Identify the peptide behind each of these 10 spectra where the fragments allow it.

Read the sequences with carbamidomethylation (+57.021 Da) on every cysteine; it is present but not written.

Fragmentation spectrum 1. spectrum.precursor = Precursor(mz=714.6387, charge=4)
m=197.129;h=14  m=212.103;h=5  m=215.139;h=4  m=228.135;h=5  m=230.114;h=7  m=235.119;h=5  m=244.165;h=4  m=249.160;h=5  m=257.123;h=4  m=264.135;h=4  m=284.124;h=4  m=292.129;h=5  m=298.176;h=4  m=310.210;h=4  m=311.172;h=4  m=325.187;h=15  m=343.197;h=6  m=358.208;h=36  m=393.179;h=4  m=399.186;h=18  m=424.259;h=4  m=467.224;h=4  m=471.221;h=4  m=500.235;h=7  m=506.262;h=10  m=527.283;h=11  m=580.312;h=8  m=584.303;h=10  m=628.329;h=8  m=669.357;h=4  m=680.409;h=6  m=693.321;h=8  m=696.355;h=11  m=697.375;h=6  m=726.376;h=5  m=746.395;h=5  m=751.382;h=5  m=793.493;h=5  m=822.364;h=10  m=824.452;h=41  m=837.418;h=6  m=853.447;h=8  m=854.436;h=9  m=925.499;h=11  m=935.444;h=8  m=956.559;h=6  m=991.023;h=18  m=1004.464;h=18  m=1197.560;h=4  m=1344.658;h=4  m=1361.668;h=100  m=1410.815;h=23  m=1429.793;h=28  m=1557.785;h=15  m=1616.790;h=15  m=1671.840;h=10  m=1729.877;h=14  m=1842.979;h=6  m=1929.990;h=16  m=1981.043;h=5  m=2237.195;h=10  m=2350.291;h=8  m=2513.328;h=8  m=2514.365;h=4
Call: LTQYIAGKPVLNPVPSNKIEGYDPNK
P(correct): 90%
Error: +1.0 ppm
Species: Nematostella vectensis
Fragment assignments: 1361.668 = y12+ | 358.208 = y3+ | 991.023 = y18++ | 325.187 = b3-H2O+ | 1557.785 = y14+ | 197.129 = b2-H2O+ | 822.364 = y7+ | 2237.195 = y21+ | 1671.840 = y15+ | 506.262 = b4+ | 693.321 = y6+ | 2350.291 = y22+ | 935.444 = y8+ | 2513.328 = y23+ | 230.114 = internal TQ | 343.197 = b3+ | 228.135 = internal LN | 212.103 = internal NP | 292.129 = internal QY | 1981.043 = y18+ | 746.395 = y21+++ | 1344.658 = y12-NH3+ | 215.139 = b2+ | 669.357 = internal PSNKIE | 311.172 = internal NPV | 264.135 = internal QY-CO | 393.179 = internal TQY | 310.210 = internal PVL

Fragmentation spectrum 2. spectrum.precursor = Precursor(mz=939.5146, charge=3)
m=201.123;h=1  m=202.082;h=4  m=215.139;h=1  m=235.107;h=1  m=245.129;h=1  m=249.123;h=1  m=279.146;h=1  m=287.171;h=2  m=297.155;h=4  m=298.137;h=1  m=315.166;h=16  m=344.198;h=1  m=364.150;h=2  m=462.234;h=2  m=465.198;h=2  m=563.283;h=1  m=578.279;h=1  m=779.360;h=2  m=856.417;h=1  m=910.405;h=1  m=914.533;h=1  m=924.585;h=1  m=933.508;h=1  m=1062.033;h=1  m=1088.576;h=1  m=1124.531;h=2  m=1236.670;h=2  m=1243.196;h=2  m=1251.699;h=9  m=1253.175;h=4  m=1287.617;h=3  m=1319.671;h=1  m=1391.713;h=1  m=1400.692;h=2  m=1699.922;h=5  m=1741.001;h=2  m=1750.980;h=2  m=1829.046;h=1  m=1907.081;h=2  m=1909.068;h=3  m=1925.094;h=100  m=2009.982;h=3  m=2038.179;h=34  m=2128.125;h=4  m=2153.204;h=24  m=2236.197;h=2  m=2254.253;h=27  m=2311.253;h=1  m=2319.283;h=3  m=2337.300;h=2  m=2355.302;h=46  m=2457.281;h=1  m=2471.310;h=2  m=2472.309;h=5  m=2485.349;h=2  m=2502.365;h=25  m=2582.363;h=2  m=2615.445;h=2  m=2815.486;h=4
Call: NSLFTTDIPSGQISFQRPVLVILDR
P(correct): 90%
Error: -0.4 ppm
Species: Nematostella vectensis
Fragment assignments: 1925.094 = y17+ | 2355.302 = y21+ | 2038.179 = y18+ | 2254.253 = y20+ | 2502.365 = y22+ | 2153.204 = y19+ | 315.166 = b3+ | 1251.699 = y22++ | 297.155 = b3-H2O+ | 202.082 = b2+ | 462.234 = b4+ | 1907.081 = y17-H2O+ | 779.360 = b7+ | 287.171 = a3+ | 2337.300 = y21-H2O+ | 2485.349 = y22-NH3+ | 2615.445 = y23+ | 1741.001 = y15+ | 465.198 = internal FTTD | 933.508 = precursor-H2O+++ | 298.137 = b3-NH3+ | 235.107 = internal SF | 201.123 = internal SL | 914.533 = y16++ | 249.123 = internal FT | 563.283 = b5+ | 924.585 = y8+

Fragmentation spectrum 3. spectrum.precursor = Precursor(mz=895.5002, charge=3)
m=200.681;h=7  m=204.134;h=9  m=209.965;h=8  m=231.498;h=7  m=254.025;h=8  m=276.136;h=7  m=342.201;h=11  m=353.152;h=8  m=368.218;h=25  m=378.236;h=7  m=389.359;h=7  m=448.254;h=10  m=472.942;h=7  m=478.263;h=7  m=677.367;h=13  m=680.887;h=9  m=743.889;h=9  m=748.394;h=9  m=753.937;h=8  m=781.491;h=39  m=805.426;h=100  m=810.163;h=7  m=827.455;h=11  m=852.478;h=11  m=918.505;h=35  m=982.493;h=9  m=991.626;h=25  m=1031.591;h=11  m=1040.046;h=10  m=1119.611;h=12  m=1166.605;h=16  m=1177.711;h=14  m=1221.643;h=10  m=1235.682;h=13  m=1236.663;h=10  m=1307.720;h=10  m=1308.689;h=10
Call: VRPTLLTPLWNSAGFLLGAGTAMLGK
P(correct): 90%
Error: -3.6 ppm
Species: Nematostella vectensis
Fragment assignments: 805.426 = y9+ | 781.491 = b7+ | 918.505 = y10+ | 991.626 = b9+ | 1177.711 = b10+ | 1235.682 = y13+ | 677.367 = y7+ | 827.455 = b15++ | 1031.591 = y11+ | 448.254 = y4+ | 680.887 = b12-H2O++ | 748.394 = y8+ | 204.134 = y2+ | 753.937 = b14++

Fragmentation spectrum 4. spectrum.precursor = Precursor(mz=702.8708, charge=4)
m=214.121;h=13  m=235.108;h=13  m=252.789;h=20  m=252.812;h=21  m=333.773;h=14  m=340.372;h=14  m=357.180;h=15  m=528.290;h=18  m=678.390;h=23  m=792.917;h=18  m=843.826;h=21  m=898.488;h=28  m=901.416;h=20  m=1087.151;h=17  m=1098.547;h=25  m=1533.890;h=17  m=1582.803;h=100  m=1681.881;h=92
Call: FDPLWNQIIVGGIEKGESFLGFVDK
P(correct): 60%
Fragment assignments: 1582.803 = b14+ | 1681.881 = y16+ | 1098.547 = y10+ | 678.390 = y6+ | 901.416 = b7+ | 235.108 = a2+

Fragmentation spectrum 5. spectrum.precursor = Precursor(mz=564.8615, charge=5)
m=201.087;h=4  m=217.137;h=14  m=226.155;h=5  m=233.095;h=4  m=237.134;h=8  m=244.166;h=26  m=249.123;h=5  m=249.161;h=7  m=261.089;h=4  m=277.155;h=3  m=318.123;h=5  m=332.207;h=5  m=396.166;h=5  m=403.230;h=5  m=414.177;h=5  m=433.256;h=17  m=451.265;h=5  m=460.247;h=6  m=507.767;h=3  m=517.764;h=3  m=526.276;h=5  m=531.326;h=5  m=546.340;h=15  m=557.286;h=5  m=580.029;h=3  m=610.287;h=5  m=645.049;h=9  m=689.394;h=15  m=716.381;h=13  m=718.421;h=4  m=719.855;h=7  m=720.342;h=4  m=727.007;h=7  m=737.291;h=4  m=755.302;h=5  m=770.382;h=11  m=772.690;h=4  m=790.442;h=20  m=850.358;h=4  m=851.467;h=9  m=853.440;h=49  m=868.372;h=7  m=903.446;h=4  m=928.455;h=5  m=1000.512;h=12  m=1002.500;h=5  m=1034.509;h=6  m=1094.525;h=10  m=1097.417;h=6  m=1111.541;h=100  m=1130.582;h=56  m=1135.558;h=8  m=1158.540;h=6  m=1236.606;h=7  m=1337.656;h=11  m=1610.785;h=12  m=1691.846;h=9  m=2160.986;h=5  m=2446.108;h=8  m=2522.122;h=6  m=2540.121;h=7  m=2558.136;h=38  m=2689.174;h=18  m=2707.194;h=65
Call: LMEMHGEASSHATTTTTDETGTKIDR
P(correct): 99%
Error: +0.3 ppm
Species: Nematostella vectensis
Fragment assignments: 2707.194 = y25+ | 2558.136 = y24-H2O+ | 790.442 = y7+ | 2689.174 = y25-H2O+ | 689.394 = y6+ | 217.137 = a2+ | 1610.785 = y15+ | 770.382 = y14++ | 1337.656 = y12+ | 1135.558 = y10+ | 719.855 = y13++ | 727.007 = y21+++ | 1236.606 = y11+ | 1158.540 = y22++ | 460.247 = y8++ | 1034.509 = y9+ | 531.326 = y4+ | 403.230 = y3+ | 2160.986 = y21-H2O+ | 772.690 = y22+++ | 517.764 = y9++

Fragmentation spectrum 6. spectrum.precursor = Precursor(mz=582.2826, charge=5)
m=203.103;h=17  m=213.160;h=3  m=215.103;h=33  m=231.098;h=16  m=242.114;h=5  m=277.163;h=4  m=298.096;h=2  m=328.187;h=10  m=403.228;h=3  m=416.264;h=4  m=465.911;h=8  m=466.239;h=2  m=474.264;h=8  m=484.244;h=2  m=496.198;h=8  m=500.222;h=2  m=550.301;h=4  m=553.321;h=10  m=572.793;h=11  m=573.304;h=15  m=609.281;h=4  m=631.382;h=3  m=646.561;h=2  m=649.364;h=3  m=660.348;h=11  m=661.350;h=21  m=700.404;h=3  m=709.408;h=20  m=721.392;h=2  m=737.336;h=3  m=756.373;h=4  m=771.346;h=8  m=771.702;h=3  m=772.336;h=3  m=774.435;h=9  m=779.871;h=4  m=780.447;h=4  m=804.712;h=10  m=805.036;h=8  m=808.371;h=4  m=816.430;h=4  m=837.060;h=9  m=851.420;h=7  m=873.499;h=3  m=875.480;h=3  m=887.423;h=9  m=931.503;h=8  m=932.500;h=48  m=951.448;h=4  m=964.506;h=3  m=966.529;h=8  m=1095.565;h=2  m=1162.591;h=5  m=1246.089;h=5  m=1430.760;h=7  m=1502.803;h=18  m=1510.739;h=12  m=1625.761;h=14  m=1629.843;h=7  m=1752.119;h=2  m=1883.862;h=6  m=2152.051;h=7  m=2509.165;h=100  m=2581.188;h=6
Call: DVLAPTCHIQFDDGDKEWAGVHQIR
P(correct): 99%
Error: -0.1 ppm
Species: Nematostella vectensis
Fragment assignments: 2509.165 = y21+ | 215.103 = b2+ | 709.408 = y6+ | 1625.761 = y14+ | 1510.739 = y13+ | 804.712 = y20+++ | 328.187 = b3+ | 553.321 = y4+ | 837.060 = y21+++ | 496.198 = internal PTCH | 966.529 = y8+ | 465.911 = y12+++ | 1883.862 = y16-NH3+ | 1246.089 = y21-H2O++ | 609.281 = internal PTCHI | 416.264 = y3+ | 780.447 = y7+ | 277.163 = y4++ | 213.160 = internal VL | 737.336 = internal PTCHIQ | 1095.565 = y9+ | 298.096 = internal CH

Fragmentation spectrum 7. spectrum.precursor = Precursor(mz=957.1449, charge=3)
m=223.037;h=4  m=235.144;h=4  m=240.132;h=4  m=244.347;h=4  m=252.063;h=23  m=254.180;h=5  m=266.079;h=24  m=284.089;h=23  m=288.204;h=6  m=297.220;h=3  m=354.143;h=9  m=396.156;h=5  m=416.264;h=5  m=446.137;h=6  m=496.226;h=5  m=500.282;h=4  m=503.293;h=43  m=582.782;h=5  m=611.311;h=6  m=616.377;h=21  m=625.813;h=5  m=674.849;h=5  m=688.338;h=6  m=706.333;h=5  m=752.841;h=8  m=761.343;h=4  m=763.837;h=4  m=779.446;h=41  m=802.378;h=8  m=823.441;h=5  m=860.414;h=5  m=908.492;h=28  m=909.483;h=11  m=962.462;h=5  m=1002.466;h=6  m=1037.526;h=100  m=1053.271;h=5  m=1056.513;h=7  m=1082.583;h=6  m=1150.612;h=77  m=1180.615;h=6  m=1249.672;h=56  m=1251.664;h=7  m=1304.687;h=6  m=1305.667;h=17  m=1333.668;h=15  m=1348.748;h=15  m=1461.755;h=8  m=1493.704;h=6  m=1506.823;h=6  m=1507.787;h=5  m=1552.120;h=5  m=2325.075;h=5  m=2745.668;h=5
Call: EKQTAFEQGAGSEGTVVLEEYLSQLR
P(correct): 90%
Error: -0.4 ppm
Species: Nematostella vectensis
Fragment assignments: 1037.526 = y8+ | 1150.612 = y9+ | 1249.672 = y10+ | 503.293 = y4+ | 779.446 = y6+ | 908.492 = y7+ | 616.377 = y5+ | 1348.748 = y11+ | 752.841 = b15-NH3++ | 802.378 = b16-NH3++ | 1002.466 = b9-NH3+ | 288.204 = y2+ | 688.338 = b6-NH3+ | 1506.823 = y13+ | 860.414 = b17++ | 962.462 = b8+ | 416.264 = y3+ | 761.343 = b15++ | 240.132 = b2-H2O+

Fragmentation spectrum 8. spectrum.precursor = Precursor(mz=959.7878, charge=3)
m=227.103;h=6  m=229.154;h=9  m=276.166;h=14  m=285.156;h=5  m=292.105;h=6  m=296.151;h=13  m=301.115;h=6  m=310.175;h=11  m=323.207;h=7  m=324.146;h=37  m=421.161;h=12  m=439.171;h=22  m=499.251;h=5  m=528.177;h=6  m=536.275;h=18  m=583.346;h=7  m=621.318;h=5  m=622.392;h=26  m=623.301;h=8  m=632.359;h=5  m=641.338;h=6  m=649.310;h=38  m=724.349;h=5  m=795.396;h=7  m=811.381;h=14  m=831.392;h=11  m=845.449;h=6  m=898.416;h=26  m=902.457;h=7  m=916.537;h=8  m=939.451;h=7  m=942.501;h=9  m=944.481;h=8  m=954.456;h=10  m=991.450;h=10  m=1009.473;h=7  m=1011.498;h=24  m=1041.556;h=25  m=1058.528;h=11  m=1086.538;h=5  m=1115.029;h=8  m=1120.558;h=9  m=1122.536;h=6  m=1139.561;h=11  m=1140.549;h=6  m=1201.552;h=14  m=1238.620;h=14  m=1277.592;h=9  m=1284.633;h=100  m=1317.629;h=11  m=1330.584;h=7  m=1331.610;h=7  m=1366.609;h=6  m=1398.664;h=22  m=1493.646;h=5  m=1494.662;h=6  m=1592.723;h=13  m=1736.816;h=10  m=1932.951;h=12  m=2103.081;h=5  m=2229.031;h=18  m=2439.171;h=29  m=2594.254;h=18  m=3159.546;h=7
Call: HWDPIPDDKDFICVQLSSTSPEYK
P(correct): 99%
Error: +3.1 ppm
Species: Nematostella vectensis
Fragment assignments: 649.310 = b5+ | 324.146 = b2+ | 898.416 = y8+ | 1011.498 = y9+ | 439.171 = b3+ | 1398.664 = y12+ | 536.275 = y4+ | 2229.031 = y19+ | 811.381 = y7+ | 1238.620 = y11+ | 296.151 = a2+ | 421.161 = b3-H2O+ | 310.175 = y2+ | 1139.561 = y10+ | 1277.592 = y22++ | 1115.029 = y19++ | 623.301 = y5+ | 227.103 = internal PE | 1122.536 = y10-NH3+ | 1366.609 = b11+ | 621.318 = a5+ | 724.349 = y6+

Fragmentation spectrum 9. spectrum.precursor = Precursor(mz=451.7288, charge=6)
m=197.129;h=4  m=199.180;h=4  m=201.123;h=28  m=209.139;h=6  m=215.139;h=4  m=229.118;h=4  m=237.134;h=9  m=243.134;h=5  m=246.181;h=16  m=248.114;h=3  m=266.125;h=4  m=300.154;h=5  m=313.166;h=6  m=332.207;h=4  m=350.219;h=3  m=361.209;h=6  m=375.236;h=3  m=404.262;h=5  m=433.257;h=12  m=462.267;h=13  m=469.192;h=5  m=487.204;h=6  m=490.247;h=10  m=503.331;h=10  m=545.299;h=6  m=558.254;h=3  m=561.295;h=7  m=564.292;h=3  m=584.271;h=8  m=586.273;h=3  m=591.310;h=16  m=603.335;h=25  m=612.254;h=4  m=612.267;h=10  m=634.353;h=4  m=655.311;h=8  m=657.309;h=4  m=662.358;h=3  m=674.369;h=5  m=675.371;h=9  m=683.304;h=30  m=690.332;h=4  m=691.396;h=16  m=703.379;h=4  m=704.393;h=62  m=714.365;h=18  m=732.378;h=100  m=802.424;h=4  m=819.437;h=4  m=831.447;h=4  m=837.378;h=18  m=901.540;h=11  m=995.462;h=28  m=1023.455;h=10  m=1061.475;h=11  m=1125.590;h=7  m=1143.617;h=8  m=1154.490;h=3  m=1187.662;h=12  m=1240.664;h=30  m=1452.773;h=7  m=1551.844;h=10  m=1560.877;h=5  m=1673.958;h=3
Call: RCGTHAPGWMVGAHPTVAQGMVTRK
P(correct): 90%
Error: +1.1 ppm
Fragment assignments: 683.304 = b6+ | 995.462 = a9+ | 837.378 = b8+ | 691.396 = y6+ | 1187.662 = y11+ | 1551.844 = y15+ | 503.331 = y4+ | 612.267 = b5+ | 1023.455 = b9+ | 655.311 = a6+ | 584.271 = a5+ | 1452.773 = y14+ | 404.262 = y3+ | 674.369 = y6-NH3+ | 266.125 = internal GAH | 802.424 = y7-NH3+ | 1154.490 = b10+

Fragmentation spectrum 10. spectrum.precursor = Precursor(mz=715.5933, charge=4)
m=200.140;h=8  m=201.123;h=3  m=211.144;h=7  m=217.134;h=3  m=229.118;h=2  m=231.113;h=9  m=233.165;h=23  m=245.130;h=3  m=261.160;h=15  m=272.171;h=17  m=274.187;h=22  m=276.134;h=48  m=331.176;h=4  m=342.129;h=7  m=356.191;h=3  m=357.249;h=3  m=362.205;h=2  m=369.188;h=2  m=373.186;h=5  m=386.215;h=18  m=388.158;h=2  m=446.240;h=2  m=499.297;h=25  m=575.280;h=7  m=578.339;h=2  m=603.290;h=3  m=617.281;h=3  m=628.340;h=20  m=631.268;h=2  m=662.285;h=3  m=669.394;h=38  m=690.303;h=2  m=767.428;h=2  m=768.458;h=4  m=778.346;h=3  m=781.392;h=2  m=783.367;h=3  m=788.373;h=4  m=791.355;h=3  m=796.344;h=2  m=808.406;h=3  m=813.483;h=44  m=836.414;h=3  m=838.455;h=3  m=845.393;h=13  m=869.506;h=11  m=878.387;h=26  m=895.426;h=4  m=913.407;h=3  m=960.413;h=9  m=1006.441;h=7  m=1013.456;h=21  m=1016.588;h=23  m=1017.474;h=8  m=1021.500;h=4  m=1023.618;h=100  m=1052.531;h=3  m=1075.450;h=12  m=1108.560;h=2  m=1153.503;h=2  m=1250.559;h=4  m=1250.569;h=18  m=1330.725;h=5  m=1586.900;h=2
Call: LFMTAGPLEEKLPEDIDDGCEINPR
P(correct): 90%
Error: -0.9 ppm
Fragment assignments: 499.297 = y4+ | 233.165 = a2+ | 628.340 = y5+ | 386.215 = y3+ | 272.171 = y2+ | 261.160 = b2+ | 845.393 = y7+ | 1075.450 = y9+ | 960.413 = y8+ | 1006.441 = y17-NH3++ | 342.129 = internal PED | 1330.725 = b12+ | 788.373 = y6+ | 836.414 = b15++ | 603.290 = b6-H2O+ | 369.188 = y3-NH3+

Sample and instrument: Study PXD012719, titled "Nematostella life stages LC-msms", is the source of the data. The biological source of the sample is Nematostella vectensis. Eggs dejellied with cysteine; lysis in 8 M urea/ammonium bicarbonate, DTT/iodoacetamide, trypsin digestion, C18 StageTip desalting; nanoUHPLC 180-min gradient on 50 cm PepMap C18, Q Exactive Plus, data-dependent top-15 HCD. Protein cleavage by trypsin. Multiply charged fragments may be listed at their singly charged m/z, since the data were charge-deconvoluted.